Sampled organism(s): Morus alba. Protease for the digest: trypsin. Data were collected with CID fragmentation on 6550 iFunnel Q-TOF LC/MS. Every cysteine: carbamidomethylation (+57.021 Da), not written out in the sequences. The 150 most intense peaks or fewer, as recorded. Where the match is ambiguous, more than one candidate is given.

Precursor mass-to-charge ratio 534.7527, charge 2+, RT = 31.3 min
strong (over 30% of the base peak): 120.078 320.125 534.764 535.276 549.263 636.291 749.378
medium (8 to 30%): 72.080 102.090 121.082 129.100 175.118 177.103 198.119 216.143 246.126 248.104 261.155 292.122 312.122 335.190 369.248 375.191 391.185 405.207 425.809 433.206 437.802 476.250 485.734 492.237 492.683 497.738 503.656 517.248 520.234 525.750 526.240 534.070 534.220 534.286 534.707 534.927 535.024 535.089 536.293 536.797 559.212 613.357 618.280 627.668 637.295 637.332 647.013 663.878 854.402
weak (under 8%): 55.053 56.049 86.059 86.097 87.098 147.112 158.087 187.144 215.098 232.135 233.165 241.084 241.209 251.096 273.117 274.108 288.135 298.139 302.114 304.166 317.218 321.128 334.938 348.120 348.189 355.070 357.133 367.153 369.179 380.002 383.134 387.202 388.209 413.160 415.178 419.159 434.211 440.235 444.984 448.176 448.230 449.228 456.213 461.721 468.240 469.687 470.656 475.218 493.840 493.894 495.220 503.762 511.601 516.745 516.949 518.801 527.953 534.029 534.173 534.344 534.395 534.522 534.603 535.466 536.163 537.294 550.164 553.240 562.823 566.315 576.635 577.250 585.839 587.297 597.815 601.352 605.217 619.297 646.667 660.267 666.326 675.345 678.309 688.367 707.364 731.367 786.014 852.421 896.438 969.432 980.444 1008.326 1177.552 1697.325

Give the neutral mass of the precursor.
1067.491 Da, the result of (m/z minus 1.00728) times 2.

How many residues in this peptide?
Its length is 10 residues.

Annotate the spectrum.
y1+	175.118
y3+	391.185
y4+	492.237
y5+	549.263
y6+	636.291
y7+	749.378
y7++	375.191
y8+	896.438
b3+	320.125
b4+	433.206
b5+	520.234
b6+	577.250
b7+	678.309
y2-NH3+	273.117
y4-NH3+	475.218
y6-H2O+	618.280
y7-H2O+	731.367
b3-H2O+	302.114
a3+	292.122
p-H2O++	525.750
p-NH3++	526.240
internal-FLS	348.189
imm(L/I)	86.097
imm(F)	120.078
imm(F) M+1	121.082
b3+ M+1	321.128
b4+ M+1	434.211
y6+ M+1	637.295

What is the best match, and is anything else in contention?
1) GDFLSGTTDR - secure

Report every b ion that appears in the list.
b3, b4, b5, b6 and b7.

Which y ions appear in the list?
y1, y3, y4, y5, y6, y7 and y8.

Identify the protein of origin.
RNA-binding protein Nova-1 (L484_007994, W9QT90, Morus notabilis), residues 308 to 317.